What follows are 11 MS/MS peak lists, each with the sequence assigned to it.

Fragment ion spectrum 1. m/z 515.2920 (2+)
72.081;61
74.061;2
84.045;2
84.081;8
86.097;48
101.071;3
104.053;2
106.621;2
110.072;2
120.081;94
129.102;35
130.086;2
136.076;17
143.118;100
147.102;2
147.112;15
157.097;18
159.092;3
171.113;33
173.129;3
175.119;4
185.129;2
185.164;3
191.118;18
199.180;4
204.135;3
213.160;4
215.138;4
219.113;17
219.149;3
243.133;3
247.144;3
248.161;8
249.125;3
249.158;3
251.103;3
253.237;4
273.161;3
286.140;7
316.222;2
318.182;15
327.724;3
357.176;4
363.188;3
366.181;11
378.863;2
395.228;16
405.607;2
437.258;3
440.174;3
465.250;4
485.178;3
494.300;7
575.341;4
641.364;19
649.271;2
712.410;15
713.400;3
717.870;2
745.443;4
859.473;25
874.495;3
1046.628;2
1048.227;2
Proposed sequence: AVFAFVFTK
Estimated probability: 0.99
Mods: none
Formula: C53H76N10O11
Theoretical neutral mass: 1028.5695 Da
Share of listed intensity explained: 72%
Order taken from the database: A1-V2
Fragment matches: 143.118 a2+, 120.081 imm. F, 72.081 imm. V, 129.102 y1-H2O+, 171.113 b2+, 859.473 y7+, 641.364 y5+, 191.118 int FA-CO, 219.113 int FA, 395.228 y3+, 318.182 b3+, 147.112 y1+, 712.410 y6+, 366.181 int FAF, 248.161 y2+, 84.081 imm. K-NH3, 494.300 y4+, 465.250 int VFAF, 219.149 int VF-CO, 249.125 int FT, 247.144 int VF, 74.061 imm. T, 130.086 y1-NH3+

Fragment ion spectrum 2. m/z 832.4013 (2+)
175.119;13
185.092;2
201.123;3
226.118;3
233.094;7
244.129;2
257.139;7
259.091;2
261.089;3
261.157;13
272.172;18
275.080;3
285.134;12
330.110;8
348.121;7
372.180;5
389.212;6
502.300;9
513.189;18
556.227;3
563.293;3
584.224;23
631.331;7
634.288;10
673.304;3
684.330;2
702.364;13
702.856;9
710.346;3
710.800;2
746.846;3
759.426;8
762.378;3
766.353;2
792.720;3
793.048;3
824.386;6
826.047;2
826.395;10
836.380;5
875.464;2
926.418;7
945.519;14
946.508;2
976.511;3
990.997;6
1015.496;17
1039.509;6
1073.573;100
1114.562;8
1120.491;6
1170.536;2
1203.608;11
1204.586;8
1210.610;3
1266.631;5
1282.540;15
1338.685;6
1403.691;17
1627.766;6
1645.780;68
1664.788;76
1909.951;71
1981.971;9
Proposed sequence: EMSLEEWKELQNK
Estimated probability: 0.99
Mods: none
Formula: C72H114N18O25S
Theoretical neutral mass: 1662.7923 Da
Share of listed intensity explained: 17%
Order taken from the database: E1-M2, N12-K13
Fragment matches: 1403.691 y11+, 945.519 y7+, 261.157 y2+, 702.364 y11++, 1203.608 y9+, 502.300 y4+, 330.110 b3-H2O+, 759.426 y6+, 631.331 y5+, 233.094 a2+, 348.121 b3+, 389.212 y3+, 261.089 b2+, 244.129 y2-NH3+

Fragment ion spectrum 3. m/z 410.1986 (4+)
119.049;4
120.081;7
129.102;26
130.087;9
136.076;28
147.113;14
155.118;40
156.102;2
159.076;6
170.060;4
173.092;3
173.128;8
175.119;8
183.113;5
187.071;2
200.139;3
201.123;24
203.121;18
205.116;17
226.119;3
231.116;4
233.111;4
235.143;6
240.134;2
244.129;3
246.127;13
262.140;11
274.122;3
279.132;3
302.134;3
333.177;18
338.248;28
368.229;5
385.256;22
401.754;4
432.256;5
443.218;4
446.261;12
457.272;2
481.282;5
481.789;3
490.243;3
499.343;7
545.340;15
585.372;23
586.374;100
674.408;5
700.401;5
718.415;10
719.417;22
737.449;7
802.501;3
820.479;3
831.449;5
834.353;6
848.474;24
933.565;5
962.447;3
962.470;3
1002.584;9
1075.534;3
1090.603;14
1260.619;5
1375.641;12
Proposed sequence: YVDANLKDFEHMR
Estimated probability: 0.90
Mods: none
Formula: C72H108N20O22S
Theoretical neutral mass: 1636.7668 Da
Share of listed intensity explained: 12%
Order taken from the database: Y1-V2, A4-N5, D8-E10, H11-M12
Fragment matches: 136.076 imm. Y, 1375.641 y11+, 175.119 y1+, 120.081 imm. F, 235.143 a2+, 834.353 y6+, 1260.619 y10+, 443.218 y3+, 962.447 y7+, 1075.534 y8+

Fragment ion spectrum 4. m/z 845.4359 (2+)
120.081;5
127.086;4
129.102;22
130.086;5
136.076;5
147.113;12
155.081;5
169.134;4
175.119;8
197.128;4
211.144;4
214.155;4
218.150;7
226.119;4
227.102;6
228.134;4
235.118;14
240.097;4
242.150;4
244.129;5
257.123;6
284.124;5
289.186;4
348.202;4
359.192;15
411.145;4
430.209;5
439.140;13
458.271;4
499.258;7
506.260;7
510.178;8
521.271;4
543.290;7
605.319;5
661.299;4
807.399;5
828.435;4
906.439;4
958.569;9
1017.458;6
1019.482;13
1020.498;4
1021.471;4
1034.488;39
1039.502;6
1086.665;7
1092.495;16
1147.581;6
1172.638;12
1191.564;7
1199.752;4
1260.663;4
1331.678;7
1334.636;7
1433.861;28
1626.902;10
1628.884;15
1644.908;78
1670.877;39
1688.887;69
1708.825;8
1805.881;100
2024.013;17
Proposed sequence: DKWLKPDGMLFPDK
Estimated probability: 0.90
Mods: none
Formula: C79H120N18O21S
Theoretical neutral mass: 1688.8596 Da
Share of listed intensity explained: 17%
Order taken from the database: D1-K2, P6-D7, G8-L10, P12-D13
Fragment matches: 129.102 y1-H2O+, 359.192 y3+, 1019.482 y9+, 147.113 y1+, 506.260 y4+, 543.290 b4+, 1331.678 b11+, 1147.581 y10+, 227.102 b2-NH3+, 120.081 imm. F, 430.209 b3+, 130.086 y1-NH3+, 807.399 y7+, 244.129 b2+, 226.119 b2-H2O+, 1260.663 y11+

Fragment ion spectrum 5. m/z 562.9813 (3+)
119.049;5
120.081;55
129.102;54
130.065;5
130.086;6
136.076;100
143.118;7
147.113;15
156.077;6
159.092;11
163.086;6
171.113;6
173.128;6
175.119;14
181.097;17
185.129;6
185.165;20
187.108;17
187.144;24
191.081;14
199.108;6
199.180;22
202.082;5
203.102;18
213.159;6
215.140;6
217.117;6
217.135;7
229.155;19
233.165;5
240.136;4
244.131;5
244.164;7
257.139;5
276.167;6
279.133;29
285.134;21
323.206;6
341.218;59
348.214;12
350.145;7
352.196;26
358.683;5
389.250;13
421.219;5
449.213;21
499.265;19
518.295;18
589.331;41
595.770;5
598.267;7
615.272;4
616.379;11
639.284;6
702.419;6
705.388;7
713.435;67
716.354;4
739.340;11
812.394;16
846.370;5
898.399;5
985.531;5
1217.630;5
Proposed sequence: LLDKPTSETLAEITR
Estimated probability: 0.90
Mods: none
Formula: C73H127N19O26
Theoretical neutral mass: 1685.9200 Da
Share of listed intensity explained: 13%
Order taken from the database: L1-K4, P5-T9
Fragment matches: 589.331 y5+, 199.180 a2+, 518.295 y4+, 175.119 y1+, 389.250 y3+, 702.419 y6+, 276.167 y2+, 985.531 b9+, 1217.630 y11+

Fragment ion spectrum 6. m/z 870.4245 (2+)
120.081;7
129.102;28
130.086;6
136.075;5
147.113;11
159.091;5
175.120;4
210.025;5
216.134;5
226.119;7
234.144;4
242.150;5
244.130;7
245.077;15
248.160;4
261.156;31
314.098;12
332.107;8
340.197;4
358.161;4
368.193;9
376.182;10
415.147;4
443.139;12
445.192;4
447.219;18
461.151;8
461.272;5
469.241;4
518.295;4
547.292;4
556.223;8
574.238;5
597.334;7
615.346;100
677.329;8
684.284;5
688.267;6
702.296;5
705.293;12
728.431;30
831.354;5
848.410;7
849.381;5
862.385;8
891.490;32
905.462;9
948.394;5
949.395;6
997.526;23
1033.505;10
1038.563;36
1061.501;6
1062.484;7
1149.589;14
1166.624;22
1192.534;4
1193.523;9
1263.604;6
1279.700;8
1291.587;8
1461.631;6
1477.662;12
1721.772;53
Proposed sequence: ESDELQFYLPGGGVTK
Estimated probability: 0.98
Mods: none
Formula: C78H118N18O27
Theoretical neutral mass: 1738.8414 Da
Share of listed intensity explained: 57%
Order taken from the database: E1-D3, G12-V14
Fragment matches: 615.346 y7+, 1038.563 y10+, 891.490 y9+, 728.431 y8+, 129.102 y1-H2O+, 1166.624 y11+, 245.077 int DE, 1149.589 y11-NH3+, 443.139 b4-H2O+, 314.098 b3-H2O+, 147.113 y1+, 368.193 int PGGGV, 461.151 b4+, 1279.700 y12+, 332.107 b3+, 556.223 b5-H2O+, 597.334 y7-H2O+, 120.081 imm. F, 130.086 y1-NH3+, 831.354 b7-H2O+, 136.075 imm. Y, 461.272 y5+, 242.150 int LQ, 702.296 b6+, 574.238 b5+, 684.284 b6-H2O+, 358.161 int DEL, 469.241 int PGGGVT, 248.160 y2+, 445.192 int SDEL, 518.295 y6+

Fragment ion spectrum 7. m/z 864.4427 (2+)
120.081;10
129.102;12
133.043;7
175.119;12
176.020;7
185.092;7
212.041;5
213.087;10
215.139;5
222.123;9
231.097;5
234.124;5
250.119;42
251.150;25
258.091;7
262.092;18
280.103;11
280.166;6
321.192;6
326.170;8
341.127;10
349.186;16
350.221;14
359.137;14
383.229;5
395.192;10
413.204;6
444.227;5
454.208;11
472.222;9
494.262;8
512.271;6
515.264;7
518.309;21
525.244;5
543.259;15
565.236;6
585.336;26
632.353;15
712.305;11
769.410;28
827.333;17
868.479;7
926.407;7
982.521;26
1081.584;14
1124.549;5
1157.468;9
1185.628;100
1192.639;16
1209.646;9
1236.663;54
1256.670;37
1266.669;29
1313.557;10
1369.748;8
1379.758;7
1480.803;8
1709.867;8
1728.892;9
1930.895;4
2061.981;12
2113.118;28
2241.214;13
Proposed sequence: C(+57.02)PTLAPEGLQIIMER
Estimated probability: 0.90
Mods: carbamidomethylation on C1
Formula: C74H126N20O23S2
Theoretical neutral mass: 1726.8746 Da
Share of listed intensity explained: 28%
Order taken from the database: C1-P2, P6-E14
Fragment matches: 1185.628 y10+, 1256.670 y11+, 543.259 b5+, 359.137 b3+, 175.119 y1+, 454.208 b4-H2O+, 341.127 b3-H2O+, 472.222 b4+, 1369.748 y12+, 258.091 b2+, 133.043 a1+, 515.264 a5+, 525.244 b5-H2O+, 444.227 a4+, 383.229 int PTLA

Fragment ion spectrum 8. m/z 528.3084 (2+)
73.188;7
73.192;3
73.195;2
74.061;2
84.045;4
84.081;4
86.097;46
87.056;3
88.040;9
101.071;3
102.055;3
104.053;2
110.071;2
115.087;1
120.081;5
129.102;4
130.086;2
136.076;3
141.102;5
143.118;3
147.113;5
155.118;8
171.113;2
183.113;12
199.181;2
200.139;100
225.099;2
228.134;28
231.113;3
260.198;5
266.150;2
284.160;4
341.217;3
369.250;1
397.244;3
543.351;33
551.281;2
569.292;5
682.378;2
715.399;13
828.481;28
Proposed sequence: NILGDPSVLK
Estimated probability: 0.99
Mods: none
Formula: C47H82N12O15
Theoretical neutral mass: 1054.6023 Da
Share of listed intensity explained: 79%
Order taken from the database: N1-I2, G4-D5, P6-V8
Fragment matches: 200.139 a2+, 86.097 imm. L/I, 543.351 y5+, 828.481 y8+, 228.134 b2+, 715.399 y7+, 88.040 imm. D, 147.113 y1+, 260.198 y2+, 129.102 y1-H2O+, 284.160 int PSV, 84.081 imm. K-NH3, 341.217 b3+, 87.056 a1+, 143.118 int LG-CO, 397.244 int PSVL, 266.150 int PSV-H2O, 130.086 y1-NH3+, 171.113 int LG

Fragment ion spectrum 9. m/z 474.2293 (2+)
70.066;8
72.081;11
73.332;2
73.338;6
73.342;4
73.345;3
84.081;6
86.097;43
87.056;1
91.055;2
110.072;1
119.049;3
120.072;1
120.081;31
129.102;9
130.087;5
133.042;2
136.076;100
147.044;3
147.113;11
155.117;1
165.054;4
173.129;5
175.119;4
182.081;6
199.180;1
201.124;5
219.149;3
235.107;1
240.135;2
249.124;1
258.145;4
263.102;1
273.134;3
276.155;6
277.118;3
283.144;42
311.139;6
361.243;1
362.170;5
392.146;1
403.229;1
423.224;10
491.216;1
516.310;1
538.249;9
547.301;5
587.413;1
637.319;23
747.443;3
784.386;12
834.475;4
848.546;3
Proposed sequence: YFVDFEK
Estimated probability: 0.99
Mods: none
Formula: C47H62N8O13
Theoretical neutral mass: 946.4436 Da
Share of listed intensity explained: 69%
Order taken from the database: none
Fragment matches: 136.076 imm. Y, 283.144 a2+, 120.081 imm. F, 637.319 y5+, 784.386 y6+, 72.081 imm. V, 147.113 y1+, 423.224 y3+, 129.102 y1-H2O+, 538.249 y4+, 84.081 imm. K-NH3, 276.155 y2+, 311.139 b2+, 362.170 int FVD, 130.087 y1-NH3+, 258.145 y2-H2O+, 277.118 int FE, 392.146 int DFE, 235.107 int DF-CO, 491.216 int VDFE, 263.102 int DF, 249.124 int FE-CO

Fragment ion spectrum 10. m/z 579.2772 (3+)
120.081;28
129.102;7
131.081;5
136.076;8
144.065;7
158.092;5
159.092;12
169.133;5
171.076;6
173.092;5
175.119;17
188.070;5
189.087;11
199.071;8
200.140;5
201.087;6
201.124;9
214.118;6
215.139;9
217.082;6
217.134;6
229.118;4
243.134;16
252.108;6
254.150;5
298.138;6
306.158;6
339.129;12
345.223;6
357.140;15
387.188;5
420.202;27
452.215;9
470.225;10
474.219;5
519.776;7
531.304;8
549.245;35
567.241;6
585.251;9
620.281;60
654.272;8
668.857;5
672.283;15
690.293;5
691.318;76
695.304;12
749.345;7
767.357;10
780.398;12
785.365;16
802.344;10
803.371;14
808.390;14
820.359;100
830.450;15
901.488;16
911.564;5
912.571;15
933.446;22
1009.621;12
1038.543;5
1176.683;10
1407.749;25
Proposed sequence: ESGTLDSLIEAAENMR
Estimated probability: 0.99
Mods: none
Formula: C70H118N20O29S
Theoretical neutral mass: 1734.8094 Da
Share of listed intensity explained: 61%
Order taken from the database: E1-S2, G3-S7
Fragment matches: 820.359 y7+, 691.318 y6+, 620.281 y5+, 549.245 y4+, 420.202 y3+, 933.446 y8+, 175.119 y1+, 243.134 int IE, 785.365 b8-H2O+, 357.140 b4-H2O+, 672.283 b7-H2O+, 803.371 b8+, 189.087 a2+, 802.344 y7-H2O+, 470.225 b5-H2O+, 215.139 int TL, 585.251 b6-H2O+, 201.124 int SL, 199.071 b2-H2O+, 217.082 b2+, 201.087 int EA, 306.158 y2+, 158.092 y1-NH3+, 690.293 b7+, 387.188 int GTLD, 173.092 int EA-CO, 229.118 int LD

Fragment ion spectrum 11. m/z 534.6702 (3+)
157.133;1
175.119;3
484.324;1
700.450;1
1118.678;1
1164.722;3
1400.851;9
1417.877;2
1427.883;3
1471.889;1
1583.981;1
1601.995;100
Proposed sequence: IAPRPVAGSLRPIVR
Estimated probability: 0.90
Mods: none
Formula: C72H128N24O17
Theoretical neutral mass: 1600.9889 Da
Share of listed intensity explained: 98%
Order taken from the database: I1-A2, P3-R4, P5-R11, P12-V14
Fragment matches: 1601.995 parent+, 1400.851 y13-NH3+, 1427.883 b14+, 1164.722 y11+, 175.119 y1+, 1417.877 y13+, 1471.889 y14-NH3+, 484.324 y4+, 157.133 a2+, 1118.678 b11+

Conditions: organism=Nematostella vectensis. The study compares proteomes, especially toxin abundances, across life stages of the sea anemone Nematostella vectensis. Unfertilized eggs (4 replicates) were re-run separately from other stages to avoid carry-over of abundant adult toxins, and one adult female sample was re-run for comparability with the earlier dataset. For digestion, trypsin was used. Instrument | Q Exactive. Charge deconvolution was applied to those fragments whose charge was readable.